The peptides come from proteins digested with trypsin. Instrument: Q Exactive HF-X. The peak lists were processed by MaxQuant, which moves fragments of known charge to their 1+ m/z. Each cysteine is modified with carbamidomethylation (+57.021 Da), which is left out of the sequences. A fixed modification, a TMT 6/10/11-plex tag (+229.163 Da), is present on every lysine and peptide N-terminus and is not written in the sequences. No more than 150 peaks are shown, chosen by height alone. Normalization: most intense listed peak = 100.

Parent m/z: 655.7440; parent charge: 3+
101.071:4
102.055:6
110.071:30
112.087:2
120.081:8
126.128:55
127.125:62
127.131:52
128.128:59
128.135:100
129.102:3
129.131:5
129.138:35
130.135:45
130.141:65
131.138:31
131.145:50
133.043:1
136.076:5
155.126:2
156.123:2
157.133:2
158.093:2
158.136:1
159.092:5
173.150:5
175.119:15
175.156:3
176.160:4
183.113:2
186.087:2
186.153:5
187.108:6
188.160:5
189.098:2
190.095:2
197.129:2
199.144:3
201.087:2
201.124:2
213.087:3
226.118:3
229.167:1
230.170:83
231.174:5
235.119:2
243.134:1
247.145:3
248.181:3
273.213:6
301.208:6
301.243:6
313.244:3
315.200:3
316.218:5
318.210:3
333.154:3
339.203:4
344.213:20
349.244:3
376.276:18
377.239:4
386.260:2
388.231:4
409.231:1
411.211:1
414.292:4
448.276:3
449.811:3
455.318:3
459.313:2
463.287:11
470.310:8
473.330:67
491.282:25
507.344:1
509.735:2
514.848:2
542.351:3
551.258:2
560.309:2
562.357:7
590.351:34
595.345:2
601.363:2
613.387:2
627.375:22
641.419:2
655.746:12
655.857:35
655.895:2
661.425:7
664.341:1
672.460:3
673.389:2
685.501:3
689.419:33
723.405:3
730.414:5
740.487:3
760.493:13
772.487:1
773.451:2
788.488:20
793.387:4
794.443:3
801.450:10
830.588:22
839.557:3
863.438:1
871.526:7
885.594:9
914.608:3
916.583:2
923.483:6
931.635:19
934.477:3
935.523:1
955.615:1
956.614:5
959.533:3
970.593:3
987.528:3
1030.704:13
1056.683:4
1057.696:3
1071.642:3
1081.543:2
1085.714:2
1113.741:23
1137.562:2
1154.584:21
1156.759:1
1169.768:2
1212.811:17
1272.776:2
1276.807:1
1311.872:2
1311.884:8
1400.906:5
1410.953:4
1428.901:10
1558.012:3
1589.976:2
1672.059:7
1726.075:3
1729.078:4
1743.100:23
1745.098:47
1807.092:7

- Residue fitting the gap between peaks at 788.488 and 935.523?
  The spacing of 147.035 matches methionine (M) with oxidation, whose residue mass is 147.035.

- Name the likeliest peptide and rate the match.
  NFVVVM(+15.99)VTKPK
ID confidence: 99%

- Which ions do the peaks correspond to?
  y1+ = 376.276, y2+ = 473.330, y3+ = 830.588, y4+ = 931.635, y5+ = 1030.704, y7+ = 1276.807, b1+ = 344.213, b2+ = 491.282, b3+ = 590.351, b4+ = 689.419, b5+ = 788.488, b6+ = 935.523, y2-H2O+ = 455.318, y4-NH3+ = 914.608, y5-NH3++ = 507.344, y6-CH4SO+ = 1113.741, y7-CH4SO+ = 1212.811, y8-CH4SO+ = 1311.884, y9-CH4SO+ = 1410.953, y10-CH4SO+ = 1558.012, b6-CH4SO+ = 871.526, b7-CH4SO+ = 970.593, b8-CH4SO+ = 1071.642, b9-CH4SO+ = 1428.901, a1+ = 316.218, a2+ = 463.287, a3+ = 562.357, a4+ = 661.425, a5+ = 760.493, prec+++ = 655.746, imm F = 120.081, cleaved tag = 230.170, tag reporter = 126.128, tag reporter = 127.125, tag reporter = 127.131, tag reporter = 128.128, tag reporter = 128.135, tag reporter = 129.131, tag reporter = 129.138, tag reporter = 130.135, tag reporter = 130.141, tag reporter = 131.138, tag reporter = 131.145, cleaved tag isotope = 231.174

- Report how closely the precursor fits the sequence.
  The expected m/z is 655.7440, making the error 0.0 ppm.

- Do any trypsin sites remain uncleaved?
  No.